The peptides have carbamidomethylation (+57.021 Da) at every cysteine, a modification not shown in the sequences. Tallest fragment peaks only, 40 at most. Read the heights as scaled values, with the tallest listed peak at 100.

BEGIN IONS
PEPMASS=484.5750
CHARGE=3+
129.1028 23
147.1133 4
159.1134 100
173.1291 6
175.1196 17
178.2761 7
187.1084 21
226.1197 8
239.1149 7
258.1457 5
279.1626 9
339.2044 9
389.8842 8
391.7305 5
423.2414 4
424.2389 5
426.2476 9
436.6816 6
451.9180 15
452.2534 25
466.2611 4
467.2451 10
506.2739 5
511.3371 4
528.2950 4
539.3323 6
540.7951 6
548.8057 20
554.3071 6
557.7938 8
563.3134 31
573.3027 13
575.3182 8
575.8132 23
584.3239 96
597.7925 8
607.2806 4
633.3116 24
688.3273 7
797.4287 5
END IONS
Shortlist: not identified

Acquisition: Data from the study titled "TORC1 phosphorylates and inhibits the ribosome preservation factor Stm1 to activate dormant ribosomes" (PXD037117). Organisms in this study: Saccharomyces cerevisiae and Homo sapiens. Conditions of this sample: extract: phosphopeptides (Fe(III)-IMAC enrichment). The mass spectrometer was Orbitrap Fusion Lumos.